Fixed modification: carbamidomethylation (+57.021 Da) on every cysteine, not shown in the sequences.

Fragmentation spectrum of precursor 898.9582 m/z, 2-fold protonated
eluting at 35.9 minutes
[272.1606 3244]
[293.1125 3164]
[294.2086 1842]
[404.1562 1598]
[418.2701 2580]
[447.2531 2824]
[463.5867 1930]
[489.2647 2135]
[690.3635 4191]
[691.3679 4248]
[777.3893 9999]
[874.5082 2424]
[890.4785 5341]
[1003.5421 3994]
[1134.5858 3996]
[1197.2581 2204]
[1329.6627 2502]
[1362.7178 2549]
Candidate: SAIYEVMEQQTVSIAK
How sure: 90%
Modifications: none | Chemical formula: C78H129N19O27S | Explained intensity: 31% | Bond coverage: 6 of 15 | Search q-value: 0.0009 | Measured neutral mass: 1795.902 Da
Fragment annotation: 418.2701 = y4; 874.5082 = y8; 1003.5421 = y9 +E; 1134.5858 = y10 +M; 1362.7178 = y12 +EV; 272.1606 = b3 +SAI

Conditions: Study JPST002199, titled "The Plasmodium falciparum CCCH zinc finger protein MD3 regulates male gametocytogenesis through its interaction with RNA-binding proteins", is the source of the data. Conditions of this sample: organism: Plasmodium falciparum. The enzyme used for digestion was trypsin. These are HCD spectra.